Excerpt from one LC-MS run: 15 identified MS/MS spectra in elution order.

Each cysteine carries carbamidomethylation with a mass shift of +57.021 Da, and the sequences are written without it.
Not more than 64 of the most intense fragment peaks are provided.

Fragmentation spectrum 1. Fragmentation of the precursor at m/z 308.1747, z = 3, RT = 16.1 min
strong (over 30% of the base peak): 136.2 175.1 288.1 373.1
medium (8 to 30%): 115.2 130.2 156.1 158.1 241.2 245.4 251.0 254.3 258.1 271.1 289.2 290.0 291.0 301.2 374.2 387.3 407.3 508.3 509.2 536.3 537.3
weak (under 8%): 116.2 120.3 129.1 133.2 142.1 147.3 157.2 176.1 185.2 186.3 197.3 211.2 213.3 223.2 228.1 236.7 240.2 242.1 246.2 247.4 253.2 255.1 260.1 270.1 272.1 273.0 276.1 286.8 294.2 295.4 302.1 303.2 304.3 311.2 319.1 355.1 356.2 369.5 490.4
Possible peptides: {"TRDYVIR": 0.99}
Monoisotopic mass: 921.5032 Da
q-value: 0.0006
Fragment assignments:
136.2: Y immonium
175.1: y1
258.1: b2
271.1: y2-NH3
288.1: y2
355.1: b3-H2O
373.1: b3
374.2: b3 iso1
387.3: y3
536.3: b4
537.3: b4 iso1

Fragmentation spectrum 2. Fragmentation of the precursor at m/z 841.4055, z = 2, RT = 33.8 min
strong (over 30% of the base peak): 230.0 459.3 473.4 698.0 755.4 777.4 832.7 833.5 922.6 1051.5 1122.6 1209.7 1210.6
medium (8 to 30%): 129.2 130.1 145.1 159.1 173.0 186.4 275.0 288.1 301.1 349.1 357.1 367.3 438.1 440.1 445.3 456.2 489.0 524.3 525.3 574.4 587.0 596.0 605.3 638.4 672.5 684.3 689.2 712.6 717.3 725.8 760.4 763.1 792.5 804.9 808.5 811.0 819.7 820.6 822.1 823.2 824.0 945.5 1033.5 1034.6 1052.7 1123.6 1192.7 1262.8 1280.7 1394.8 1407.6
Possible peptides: {"TADNASAENAYDALKK": 0.99}
Monoisotopic mass: 1680.7955 Da
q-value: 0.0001
Fragment assignments:
129.2: y1-H2O
130.1: y1-NH3
145.1: a2
173.0: b2
275.0: y2
288.1: b3
445.3: a5
456.2: b5-NH3
459.3: y4
473.4: b5
574.4: y5
605.3: y11++
698.0: y13++
755.4: y14++
760.4: b8
808.5: y7
832.7: p-H2O++
922.6: y8
945.5: b10
1033.5: y9-H2O
1034.6: y9-NH3
1051.5: y9
1052.7: y9 iso1
1122.6: y10
1123.6: y10 iso1
1209.7: y11
1210.6: y11 iso1
1262.8: y12-H2O
1280.7: y12
1394.8: y13
1407.6: b14

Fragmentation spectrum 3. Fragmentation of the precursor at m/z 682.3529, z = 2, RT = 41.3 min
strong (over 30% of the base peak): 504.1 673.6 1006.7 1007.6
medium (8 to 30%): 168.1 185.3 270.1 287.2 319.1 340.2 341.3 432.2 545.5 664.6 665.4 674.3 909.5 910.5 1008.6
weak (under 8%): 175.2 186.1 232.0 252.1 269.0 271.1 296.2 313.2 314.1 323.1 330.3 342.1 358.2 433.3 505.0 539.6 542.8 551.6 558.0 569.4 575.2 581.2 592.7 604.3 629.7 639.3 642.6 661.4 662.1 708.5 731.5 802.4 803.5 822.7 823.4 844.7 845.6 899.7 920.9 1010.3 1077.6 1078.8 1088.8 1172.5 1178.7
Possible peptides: {"QGTAPSNYIISGR": 0.99}
Monoisotopic mass: 1362.6892 Da
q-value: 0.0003
Fragment assignments:
168.1: b2-H2O
175.2: y1
232.0: y2
270.1: b3-NH3
287.2: b3
319.1: y3
330.3: a4
340.2: b4-H2O
358.2: b4
432.2: y4
433.3: y4 iso1
504.1: y9++
545.5: y5
639.3: b7-NH3
673.6: p-H2O++
674.3: p-NH3++
708.5: y6
802.4: b8-NH3
822.7: y7
909.5: y8
1006.7: y9
1077.6: y10
1172.5: b12-NH3
1178.7: y11

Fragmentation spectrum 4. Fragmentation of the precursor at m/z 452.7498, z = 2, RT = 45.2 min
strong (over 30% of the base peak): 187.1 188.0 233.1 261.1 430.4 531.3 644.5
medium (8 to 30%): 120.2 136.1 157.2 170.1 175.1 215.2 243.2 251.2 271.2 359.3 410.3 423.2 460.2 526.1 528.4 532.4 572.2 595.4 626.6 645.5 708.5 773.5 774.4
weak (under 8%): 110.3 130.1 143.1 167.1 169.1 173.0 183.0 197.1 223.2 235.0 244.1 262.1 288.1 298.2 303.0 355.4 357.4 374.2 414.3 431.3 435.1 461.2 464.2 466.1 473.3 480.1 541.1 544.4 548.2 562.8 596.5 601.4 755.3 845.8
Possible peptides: {"MELTAAIR": 0.99}
Monoisotopic mass: 903.4848 Da
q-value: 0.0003
Fragment assignments:
157.2: y1-H2O
175.1: y1
233.1: a2
243.2: b2-H2O
261.1: b2
271.2: y2-NH3
288.1: y2
359.3: y3
374.2: b3
430.4: y4
431.3: y4 iso1
531.3: y5
532.4: y5 iso1
644.5: y6
645.5: y6 iso1
773.5: y7
774.4: y7 iso1

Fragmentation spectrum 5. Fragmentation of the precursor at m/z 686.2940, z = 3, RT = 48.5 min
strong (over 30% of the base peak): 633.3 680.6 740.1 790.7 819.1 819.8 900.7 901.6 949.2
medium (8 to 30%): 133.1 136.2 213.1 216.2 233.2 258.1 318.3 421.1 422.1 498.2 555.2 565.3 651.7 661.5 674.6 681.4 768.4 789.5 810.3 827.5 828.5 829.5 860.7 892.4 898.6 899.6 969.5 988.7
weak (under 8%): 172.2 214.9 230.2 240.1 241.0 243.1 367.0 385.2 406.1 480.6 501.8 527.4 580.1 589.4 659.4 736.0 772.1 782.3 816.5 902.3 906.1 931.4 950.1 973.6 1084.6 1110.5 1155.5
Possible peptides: {"CPYGTFRDEYGNVYCR": 0.99}
Monoisotopic mass: 2055.8567 Da
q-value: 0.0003
Fragment assignments:
133.1: a1
136.2: Y immonium
230.2: a2
240.1: b2-H2O
258.1: b2
318.3: y2-NH3
421.1: b3
498.2: y3
527.4: y12+++
555.2: b9-NH3++ or b9-H2O++
633.3: y15+++
680.6: p-H2O+++
740.1: y11++
768.4: y6
790.7: y12++
819.1: y13++
900.7: y14++
931.4: y7
949.2: y15++

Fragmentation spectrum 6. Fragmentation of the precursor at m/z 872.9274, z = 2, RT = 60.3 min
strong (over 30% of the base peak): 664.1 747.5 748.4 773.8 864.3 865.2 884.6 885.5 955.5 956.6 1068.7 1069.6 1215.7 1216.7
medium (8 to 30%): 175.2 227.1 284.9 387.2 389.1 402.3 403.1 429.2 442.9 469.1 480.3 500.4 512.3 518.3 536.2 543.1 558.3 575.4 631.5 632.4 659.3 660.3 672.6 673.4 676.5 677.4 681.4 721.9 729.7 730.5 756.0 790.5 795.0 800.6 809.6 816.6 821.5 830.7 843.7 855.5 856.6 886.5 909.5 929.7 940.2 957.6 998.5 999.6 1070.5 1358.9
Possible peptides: {"GAASDQFLAHACELVR": 0.99}
Monoisotopic mass: 1743.8363 Da
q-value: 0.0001
Fragment assignments:
175.2: y1
387.2: y3
402.3: b5
512.3: b6-H2O
659.3: b7-H2O
672.6: y11++
676.5: y5
677.4: b7
747.5: y6
773.8: y13++
790.5: b8
864.3: p-H2O++
884.6: y7
885.5: y7 iso1
955.5: y8
998.5: b10
999.6: b10 iso1
1068.7: y9
1069.6: b11
1070.5: b11 iso1
1215.7: y10

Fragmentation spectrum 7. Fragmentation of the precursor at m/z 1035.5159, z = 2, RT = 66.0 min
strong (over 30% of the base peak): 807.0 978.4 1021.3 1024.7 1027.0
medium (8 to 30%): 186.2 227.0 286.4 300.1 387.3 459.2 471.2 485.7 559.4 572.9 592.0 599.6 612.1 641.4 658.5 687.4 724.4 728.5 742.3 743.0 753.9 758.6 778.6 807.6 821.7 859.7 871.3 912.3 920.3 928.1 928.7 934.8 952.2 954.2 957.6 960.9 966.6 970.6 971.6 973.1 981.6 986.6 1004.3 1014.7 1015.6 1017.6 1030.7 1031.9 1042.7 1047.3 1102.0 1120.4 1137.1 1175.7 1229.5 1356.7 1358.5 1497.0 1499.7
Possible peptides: {"DAVGDVWIEDGRVVAPSER": 0.90}
Monoisotopic mass: 2069.0178 Da
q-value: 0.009
Fragment assignments:
286.4: b3
471.2: y4-NH3
559.4: y5
641.4: y6-NH3
658.5: y6
807.0: y14++
970.6: y9
971.6: y9 iso1
978.4: y18++
1027.0: p-H2O++

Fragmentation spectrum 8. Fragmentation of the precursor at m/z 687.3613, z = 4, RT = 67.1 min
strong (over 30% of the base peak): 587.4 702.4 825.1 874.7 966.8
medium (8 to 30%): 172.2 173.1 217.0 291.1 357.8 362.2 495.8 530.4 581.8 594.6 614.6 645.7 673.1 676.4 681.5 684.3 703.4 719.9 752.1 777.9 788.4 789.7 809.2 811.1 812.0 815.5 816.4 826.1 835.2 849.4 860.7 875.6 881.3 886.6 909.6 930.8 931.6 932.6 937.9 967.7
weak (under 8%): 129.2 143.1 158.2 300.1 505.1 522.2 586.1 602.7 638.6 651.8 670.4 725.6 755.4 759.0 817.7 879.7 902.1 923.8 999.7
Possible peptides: {"MISDDIAVHRDNAPLVIAIDGPAASGK": 0.99}
Monoisotopic mass: 2745.4120 Da
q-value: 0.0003
Fragment assignments:
129.2: y1-H2O
291.1: y3
362.2: y4
530.4: y6
587.4: y7
684.3: y8-H2O or b12++
702.4: y8
703.4: y8 iso1
719.9: b13++
815.5: y9
816.4: y9 iso1
825.1: b15++
874.7: b16++
886.6: y10
966.8: b18++
999.7: y11

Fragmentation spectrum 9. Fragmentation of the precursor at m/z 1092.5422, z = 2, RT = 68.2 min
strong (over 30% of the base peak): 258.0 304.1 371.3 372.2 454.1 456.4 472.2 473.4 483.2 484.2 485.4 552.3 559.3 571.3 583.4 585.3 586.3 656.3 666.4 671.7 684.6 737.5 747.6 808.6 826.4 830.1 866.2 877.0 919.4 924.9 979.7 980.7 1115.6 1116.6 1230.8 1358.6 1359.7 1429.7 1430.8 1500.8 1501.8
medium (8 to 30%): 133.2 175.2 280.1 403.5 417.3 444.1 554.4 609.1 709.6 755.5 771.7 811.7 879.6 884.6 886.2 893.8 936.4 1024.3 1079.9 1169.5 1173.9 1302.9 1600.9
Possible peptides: {"TPCLIVAAGADPVCSTPAVER": 0.99}
Monoisotopic mass: 2183.0715 Da
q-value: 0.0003
Fragment assignments:
175.2: y1
304.1: y2
444.1: a4
472.2: b4
554.4: y5-NH3
571.3: y5
585.3: b5
666.4: b6-H2O
737.5: b7-H2O
755.5: b7
826.4: b8
919.4: y8
936.4: b10-H2O
1115.6: y10
1358.6: y13
1359.7: y13 iso1
1429.7: y14
1500.8: y15

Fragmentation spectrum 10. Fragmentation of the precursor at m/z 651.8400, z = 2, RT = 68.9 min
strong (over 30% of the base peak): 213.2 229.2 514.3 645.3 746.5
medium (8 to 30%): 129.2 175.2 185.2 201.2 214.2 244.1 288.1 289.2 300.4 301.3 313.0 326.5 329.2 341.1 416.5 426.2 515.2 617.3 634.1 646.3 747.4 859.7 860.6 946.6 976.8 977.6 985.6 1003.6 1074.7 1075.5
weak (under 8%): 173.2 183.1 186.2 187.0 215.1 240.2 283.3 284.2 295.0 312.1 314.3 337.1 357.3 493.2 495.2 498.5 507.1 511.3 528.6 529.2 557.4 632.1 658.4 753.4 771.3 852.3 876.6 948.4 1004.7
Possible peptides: {"LDAGSLTMPELR": 0.99}
Monoisotopic mass: 1301.6649 Da
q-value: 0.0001
Fragment assignments:
175.2: y1
201.2: a2
229.2: b2
288.1: y2
329.2: a4
357.3: b4
426.2: b5-H2O
514.3: y4
515.2: y4 iso1
557.4: b6
645.3: y5
646.3: y5 iso1
658.4: b7
746.5: y6
747.4: y6 iso1
859.7: y7
860.6: y7 iso1
946.6: y8
985.6: y9-H2O
1003.6: y9
1004.7: y9 iso1
1074.7: y10
1075.5: y10 iso1

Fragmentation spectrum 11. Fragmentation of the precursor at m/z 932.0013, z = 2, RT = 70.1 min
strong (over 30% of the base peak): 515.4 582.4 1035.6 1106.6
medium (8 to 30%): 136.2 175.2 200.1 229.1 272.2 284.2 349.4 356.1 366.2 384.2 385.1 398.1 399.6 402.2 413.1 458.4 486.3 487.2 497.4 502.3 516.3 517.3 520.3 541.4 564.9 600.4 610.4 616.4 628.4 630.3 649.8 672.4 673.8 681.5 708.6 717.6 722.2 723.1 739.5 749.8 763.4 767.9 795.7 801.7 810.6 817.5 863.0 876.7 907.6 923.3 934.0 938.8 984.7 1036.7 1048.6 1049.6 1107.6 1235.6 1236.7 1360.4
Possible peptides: {"SGVTGLIEAPAADVPVNPR": 0.99}
Monoisotopic mass: 1861.9898 Da
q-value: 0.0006
Fragment assignments:
175.2: y1
272.2: y2
384.2: b5-H2O
402.2: b5
497.4: b6-H2O
515.4: b6
516.3: b6 iso1
582.4: y5
600.4: a7
610.4: b7-H2O
628.4: b7
681.5: y6
739.5: b8-H2O
810.6: y16++ or b9-H2O
907.6: b10-H2O
923.3: p-H2O++
1035.6: y10
1036.7: y10 iso1
1106.6: y11
1107.6: y11 iso1
1235.6: y12

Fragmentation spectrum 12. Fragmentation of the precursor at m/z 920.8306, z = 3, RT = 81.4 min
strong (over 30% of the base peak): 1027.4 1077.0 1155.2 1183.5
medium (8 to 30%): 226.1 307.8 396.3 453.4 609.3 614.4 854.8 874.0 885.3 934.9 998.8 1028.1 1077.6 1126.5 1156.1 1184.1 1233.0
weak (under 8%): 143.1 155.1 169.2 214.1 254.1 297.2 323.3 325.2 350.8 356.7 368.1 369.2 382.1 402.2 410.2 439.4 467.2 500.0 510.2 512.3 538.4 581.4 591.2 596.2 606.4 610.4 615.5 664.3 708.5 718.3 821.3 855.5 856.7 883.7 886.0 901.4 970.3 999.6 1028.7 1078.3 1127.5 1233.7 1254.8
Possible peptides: {"AAGPVGGVVGGAVGAATGTVGGVLGVDPDARR": 0.99}
Monoisotopic mass: 2759.4678 Da
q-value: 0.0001
Fragment assignments:
143.1: b2
297.2: b4
307.8: y5++
396.3: b5
402.2: y3
453.4: b6
500.0: y9++
510.2: b7
606.4: y12++
609.3: b8
610.4: b8 iso1
614.4: y5
615.5: y5 iso1
708.5: b9
854.8: y29+++
856.7: y18++
885.3: y19++ or y8
934.9: y20++
970.3: y21++
998.8: y22++
1027.4: y23++
1077.0: y24++
1126.5: y25++
1183.5: y27++
1233.0: y28++

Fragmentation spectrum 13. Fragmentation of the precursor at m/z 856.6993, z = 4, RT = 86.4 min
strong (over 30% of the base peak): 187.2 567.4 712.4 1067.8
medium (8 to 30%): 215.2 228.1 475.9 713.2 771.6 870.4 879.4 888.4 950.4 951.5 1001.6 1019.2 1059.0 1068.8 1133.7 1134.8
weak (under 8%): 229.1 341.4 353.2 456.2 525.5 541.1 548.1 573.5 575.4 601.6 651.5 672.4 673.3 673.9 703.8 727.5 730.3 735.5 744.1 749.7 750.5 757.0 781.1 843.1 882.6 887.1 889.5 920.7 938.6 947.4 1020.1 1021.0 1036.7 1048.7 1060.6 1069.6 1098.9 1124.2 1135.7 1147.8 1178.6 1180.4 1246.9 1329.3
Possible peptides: {"TLYSGEVEAVQLPGSEGEMTVLPGHAPVLTTLK": 0.99}
Monoisotopic mass: 3422.7643 Da
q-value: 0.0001
Fragment assignments:
187.2: a2
215.2: b2
475.9: b9++
567.4: y11++
575.4: y5
651.5: b6
712.4: y21+++
750.5: b7
771.6: y7
879.4: b8
882.6: y17++
950.4: b9
951.5: b9 iso1
1019.2: y20++
1036.7: y10
1059.0: y21-H2O++ or y21-NH3++
1067.8: y21++
1124.2: y22++
1133.7: y11
1134.8: y11 iso1
1246.9: y12

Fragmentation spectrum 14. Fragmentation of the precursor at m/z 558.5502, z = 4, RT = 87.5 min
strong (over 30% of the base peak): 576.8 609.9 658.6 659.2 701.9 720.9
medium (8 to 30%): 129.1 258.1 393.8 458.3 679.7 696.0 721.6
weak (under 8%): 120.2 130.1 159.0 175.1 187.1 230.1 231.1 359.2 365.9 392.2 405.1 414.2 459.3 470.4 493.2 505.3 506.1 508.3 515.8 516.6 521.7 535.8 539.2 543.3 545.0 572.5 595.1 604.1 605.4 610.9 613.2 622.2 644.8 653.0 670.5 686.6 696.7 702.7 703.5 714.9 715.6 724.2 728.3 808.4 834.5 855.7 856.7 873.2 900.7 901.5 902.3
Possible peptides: {"AGEFVTLRDVIDEVGRDAIR": 0.99}
Monoisotopic mass: 2230.1706 Da
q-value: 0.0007
Fragment assignments:
129.1: b2
175.1: y1
230.1: a3
258.1: b3
359.2: y3
393.8: y7++
405.1: b4
458.3: y8++
572.5: y10++
576.8: y15+++
605.4: b6
609.9: y16+++
659.2: b12++
679.7: y12++
696.0: y18-H2O+++ or y18-NH3+++
701.9: y18+++
720.9: y19+++

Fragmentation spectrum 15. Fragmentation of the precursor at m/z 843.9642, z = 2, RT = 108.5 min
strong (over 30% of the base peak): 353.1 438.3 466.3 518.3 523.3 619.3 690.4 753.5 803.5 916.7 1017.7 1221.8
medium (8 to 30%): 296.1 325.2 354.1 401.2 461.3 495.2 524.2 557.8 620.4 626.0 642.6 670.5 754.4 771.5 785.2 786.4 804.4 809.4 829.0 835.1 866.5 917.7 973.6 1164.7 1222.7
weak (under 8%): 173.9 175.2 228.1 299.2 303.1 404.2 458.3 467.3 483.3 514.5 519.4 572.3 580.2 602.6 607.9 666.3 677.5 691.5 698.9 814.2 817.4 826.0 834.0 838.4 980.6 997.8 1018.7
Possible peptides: {"[Gln->pyro-Glu]-QLAGLGFTILATGGTQR": 0.99}
Monoisotopic mass: 1685.9101 Da
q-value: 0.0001
Fragment assignments:
175.2: y1
296.1: b3
303.1: y2
325.2: a4
353.1: b4
354.1: b4 iso1
404.2: y3
438.3: a5
461.3: y4
466.3: b5
467.3: b5 iso1
495.2: a6
518.3: y5
519.4: y5 iso1
523.3: b6
524.2: b6 iso1
619.3: y6
620.4: y6 iso1
642.6: a7
670.5: b7
690.4: y7
691.5: y7 iso1
753.5: b8-H2O
754.4: b8-H2O iso1
771.5: b8
803.5: y8
804.4: y8 iso1
835.1: p-H2O++
866.5: b9-H2O
916.7: y9
917.7: y9 iso1
980.6: b10-NH3
997.8: b10
1017.7: y10
1018.7: y10 iso1
1164.7: y11
1221.8: y12
1222.7: y12 iso1

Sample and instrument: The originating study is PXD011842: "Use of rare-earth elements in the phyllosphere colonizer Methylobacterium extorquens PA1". Source organism: Methylorubrum extorquens PA1. Conditions of this sample: strain: PA1; material: bacterial cells. Peptides were generated by digestion with trypsin. Spectra from Orbitrap Fusion, fragmentation method HCD. Expect fragment mass errors of up to 0.5 m/z.